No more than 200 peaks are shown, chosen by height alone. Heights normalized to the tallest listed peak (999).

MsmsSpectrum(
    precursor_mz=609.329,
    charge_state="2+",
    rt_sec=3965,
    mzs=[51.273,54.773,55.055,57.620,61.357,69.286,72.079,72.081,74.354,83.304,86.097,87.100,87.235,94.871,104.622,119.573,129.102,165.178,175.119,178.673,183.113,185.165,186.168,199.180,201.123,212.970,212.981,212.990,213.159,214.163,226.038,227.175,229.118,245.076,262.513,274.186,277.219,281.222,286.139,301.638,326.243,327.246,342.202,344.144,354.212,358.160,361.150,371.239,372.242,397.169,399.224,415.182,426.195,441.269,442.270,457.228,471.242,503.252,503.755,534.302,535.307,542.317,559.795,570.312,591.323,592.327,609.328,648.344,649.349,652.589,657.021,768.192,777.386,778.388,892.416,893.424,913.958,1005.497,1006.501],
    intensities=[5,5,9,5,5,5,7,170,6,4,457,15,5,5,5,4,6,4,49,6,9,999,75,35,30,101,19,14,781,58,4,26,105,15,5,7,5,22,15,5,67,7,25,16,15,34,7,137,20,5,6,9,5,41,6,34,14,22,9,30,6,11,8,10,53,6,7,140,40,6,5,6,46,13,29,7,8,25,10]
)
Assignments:
- y1, 175.119
- y2, 274.186
- y3, 371.239
- y4, 534.302
- y5, 591.323
- y6, 648.344
- y7, 777.386
- y8, 892.416
- y9, 1005.497
- y9++, 503.252
- y10++, 559.795
- b2, 213.159
- b3, 326.243
- b4, 441.269
- b5, 570.312
- y3-NH3, 354.212
- a2, 185.165
- a5, 542.317
- p++, 609.328
- IL-CO internal, 199.180
- LD-CO internal, 201.123
- IL internal, 227.175
- LD internal, 229.118
- DE internal, 245.076
- ILD internal, 342.202
- LDE internal, 358.160
- LDEG internal, 415.182
- ILDE internal, 471.242
- V immonium, 72.081
- L/I immonium, 86.097
- L/I immonium isotope, 87.100
- a2 isotope, 186.168
- b2 isotope, 214.163
- b3 isotope, 327.246
- y3 isotope, 372.242
- b4 isotope, 442.270
- y9++ isotope, 503.755
- y4 isotope, 535.307
- y5 isotope, 592.327
- y6 isotope, 649.349
- y7 isotope, 778.388
- y8 isotope, 893.424
- y9 isotope, 1006.501
Sequences that fit:
  VILDEGGYPVR, high, 99%
Monoisotopic mass: 1216.6452 Da; Share of listed intensity explained: 91%; Backbone bonds with an ion: 10 of 10; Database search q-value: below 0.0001; Protein match: Nucleic acid-binding protein (CNAG_01291, J9VN29); Precursor neutral mass: 1216.643 Da; Residues the ladder does not order: none

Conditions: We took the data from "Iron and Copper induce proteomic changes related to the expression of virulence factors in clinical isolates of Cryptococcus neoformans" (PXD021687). The sample was obtained from Cryptococcus neoformans VNI. For digestion, trypsin was used. Run on Q Exactive HF.